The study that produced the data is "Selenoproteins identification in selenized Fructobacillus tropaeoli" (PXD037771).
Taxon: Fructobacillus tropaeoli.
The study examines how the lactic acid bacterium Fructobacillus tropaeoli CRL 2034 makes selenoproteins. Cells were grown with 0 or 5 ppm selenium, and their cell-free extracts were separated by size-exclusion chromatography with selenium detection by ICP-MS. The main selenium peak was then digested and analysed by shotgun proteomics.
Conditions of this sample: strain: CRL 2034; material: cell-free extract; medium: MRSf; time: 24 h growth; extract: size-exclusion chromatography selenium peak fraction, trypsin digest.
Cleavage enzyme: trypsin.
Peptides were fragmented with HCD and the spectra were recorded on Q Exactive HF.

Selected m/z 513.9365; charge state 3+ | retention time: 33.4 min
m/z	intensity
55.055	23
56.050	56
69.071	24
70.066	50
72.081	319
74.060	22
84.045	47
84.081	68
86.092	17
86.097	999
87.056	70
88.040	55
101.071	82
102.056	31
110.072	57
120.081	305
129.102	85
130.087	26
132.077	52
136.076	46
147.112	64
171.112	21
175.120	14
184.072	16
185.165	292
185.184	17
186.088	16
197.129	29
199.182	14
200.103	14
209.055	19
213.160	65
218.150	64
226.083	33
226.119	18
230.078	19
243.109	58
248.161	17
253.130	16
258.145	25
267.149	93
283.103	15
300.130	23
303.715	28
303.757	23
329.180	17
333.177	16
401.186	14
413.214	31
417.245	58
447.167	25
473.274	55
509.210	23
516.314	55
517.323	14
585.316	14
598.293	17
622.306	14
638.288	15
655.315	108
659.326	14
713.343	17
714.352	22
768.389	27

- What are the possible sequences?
  LVNQGM[Oxidation]ILGANHEK
Posterior probability: 0.99

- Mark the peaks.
  y1 +K (147.112), y1^2 (74.060), y3 +HE (413.214), y5 +AN (598.293), y6 +G (655.315), b2 +LV (213.160), y1-H2O (129.102), y1-NH3 (130.087), y2-H2O (258.145), y6-NH3 (638.288), a2 (185.165), int(LG) (171.112), int(QG) (186.088), int(NQ) (243.109), int(NQG) (300.130), int(NQGM[Oxidation]) (447.167), imm V (72.081), imm E-H2O (84.045), imm K-NH3 (84.081), imm L/I (86.097), imm N (87.056), imm Q (101.071), imm E (102.056), imm H (110.072)